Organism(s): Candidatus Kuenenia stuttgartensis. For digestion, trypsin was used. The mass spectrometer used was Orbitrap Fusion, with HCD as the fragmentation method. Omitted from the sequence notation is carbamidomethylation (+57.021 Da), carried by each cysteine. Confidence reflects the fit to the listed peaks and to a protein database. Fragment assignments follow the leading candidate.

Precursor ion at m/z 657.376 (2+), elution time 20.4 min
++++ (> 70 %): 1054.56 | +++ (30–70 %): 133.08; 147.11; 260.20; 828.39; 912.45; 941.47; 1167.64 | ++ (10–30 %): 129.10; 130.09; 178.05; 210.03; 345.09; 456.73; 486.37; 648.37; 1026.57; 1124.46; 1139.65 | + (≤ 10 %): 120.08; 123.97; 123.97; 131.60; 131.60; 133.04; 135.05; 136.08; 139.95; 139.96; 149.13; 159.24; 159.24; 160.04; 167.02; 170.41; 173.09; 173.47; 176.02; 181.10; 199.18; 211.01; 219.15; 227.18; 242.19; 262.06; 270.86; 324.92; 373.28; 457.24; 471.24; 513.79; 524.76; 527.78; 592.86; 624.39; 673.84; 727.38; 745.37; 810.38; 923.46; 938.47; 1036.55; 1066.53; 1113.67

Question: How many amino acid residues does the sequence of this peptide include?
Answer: The peptide is 12 residues long.

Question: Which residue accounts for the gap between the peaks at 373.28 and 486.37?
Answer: Gap: 113.09 | Match: leucine or isoleucine (L/I) | Residue mass: 113.08

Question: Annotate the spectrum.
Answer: 147.11: y1+ | 260.20: y2+ | 373.28: y3+ | 486.37: y4+ | 1113.67: y10+ | 592.86: y11++ | 828.39: b8+ | 941.47: b9+ | 471.24: b9++ | 1054.56: b10+ | 527.78: b10++ | 1167.64: b11+ | 129.10: y1-H2O+ | 130.09: y1-NH3+ | 242.19: y2-H2O+ | 810.38: b8-H2O+ | 923.46: b9-H2O+ | 1036.55: b10-H2O+ | 173.09: a2+ | 1026.57: a10+ | 1139.65: a11+ | 648.37: prec-H2O++ | 199.18: II-CO internal | 227.18: II internal

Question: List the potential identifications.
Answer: EAGLERGDIIIK
Probability correct: 0.95